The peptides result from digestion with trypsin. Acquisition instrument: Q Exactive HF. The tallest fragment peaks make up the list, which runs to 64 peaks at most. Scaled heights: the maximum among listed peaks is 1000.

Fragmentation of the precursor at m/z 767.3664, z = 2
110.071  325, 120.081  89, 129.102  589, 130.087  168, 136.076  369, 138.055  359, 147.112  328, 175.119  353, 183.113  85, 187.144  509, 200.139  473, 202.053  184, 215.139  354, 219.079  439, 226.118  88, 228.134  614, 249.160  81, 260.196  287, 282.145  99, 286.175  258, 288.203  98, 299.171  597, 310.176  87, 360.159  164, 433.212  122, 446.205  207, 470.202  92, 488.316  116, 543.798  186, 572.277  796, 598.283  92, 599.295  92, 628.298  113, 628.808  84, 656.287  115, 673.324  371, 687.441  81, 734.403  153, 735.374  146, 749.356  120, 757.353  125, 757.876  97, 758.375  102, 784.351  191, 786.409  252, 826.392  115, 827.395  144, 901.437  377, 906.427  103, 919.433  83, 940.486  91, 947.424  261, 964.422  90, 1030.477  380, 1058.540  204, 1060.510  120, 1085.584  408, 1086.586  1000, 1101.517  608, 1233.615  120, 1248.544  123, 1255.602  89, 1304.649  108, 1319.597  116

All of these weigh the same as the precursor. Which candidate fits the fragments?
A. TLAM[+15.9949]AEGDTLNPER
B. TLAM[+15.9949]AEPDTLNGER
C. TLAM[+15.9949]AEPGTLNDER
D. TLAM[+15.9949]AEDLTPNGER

D fits best.

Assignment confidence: firm
Assigned peaks: 175.119 = y1, 572.277 = y5, 673.324 = y6, 786.409 = y7, 901.437 = y8, 1030.477 = y9, 1101.517 = y10, 1248.544 = y11, 1319.597 = y12, 215.139 = b2, 286.175 = b3, 433.212 = b4, 187.144 = a2
Further peaks fit a co-eluting peptide: NLAM[+15.9949]PGEDAKLDLK [z=2] - 147.112 = y1, 228.134 = b2, 260.196 = y2, 299.171 = b3, 446.205 = b4, 687.441 = y6, 1085.584 = y10